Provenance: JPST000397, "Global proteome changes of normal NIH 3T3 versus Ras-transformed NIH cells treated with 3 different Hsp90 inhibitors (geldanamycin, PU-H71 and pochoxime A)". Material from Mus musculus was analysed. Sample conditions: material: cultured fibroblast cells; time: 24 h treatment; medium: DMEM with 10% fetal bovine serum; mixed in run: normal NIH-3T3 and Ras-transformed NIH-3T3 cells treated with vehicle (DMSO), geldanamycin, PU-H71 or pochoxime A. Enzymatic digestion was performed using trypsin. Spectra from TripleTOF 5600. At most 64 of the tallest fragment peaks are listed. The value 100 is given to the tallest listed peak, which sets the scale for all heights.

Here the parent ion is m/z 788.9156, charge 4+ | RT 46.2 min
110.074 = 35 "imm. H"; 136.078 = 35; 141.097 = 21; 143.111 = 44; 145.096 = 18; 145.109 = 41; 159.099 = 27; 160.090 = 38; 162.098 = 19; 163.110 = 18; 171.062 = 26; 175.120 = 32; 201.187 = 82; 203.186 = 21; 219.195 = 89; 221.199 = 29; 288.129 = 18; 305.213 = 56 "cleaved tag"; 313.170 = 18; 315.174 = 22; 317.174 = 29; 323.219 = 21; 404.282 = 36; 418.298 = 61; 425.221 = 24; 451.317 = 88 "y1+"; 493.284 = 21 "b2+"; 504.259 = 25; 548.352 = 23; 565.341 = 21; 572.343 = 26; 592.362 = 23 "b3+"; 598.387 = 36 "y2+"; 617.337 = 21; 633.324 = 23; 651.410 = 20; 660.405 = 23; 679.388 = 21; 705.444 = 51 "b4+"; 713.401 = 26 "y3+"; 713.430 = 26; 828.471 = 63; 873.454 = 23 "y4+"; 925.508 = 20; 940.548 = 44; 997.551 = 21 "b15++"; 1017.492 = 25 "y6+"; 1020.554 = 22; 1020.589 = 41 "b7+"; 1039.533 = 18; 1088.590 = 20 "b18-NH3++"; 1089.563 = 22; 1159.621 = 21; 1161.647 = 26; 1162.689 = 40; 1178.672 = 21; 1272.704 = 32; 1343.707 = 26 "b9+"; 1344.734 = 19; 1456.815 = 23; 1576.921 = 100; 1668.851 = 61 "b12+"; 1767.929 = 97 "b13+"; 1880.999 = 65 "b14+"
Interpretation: [+304.2054]-STVLSLDWHPNNVLLAAGSC[+57.0215]DFK[+304.2054]
Probability correct: 99%
Other contenders: none close
PTMs: an iTRAQ 8-plex tag on the N-terminus, carbamidomethylation on C20 and an iTRAQ 8-plex tag on K23 | Chemical formula: C127[13C]14H222N36[15N]2O41S | Calculated monoisotopic mass: 3151.6586 Da | Error: -8.0 ppm | Matched intensity: 33% | Cleavages seen: 14 of 22 | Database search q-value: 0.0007 | Neutral mass: 3151.633 Da | Residues whose order the peaks leave open: S1-T2, S5-D7, W8-H9, P10-N12, G18-S19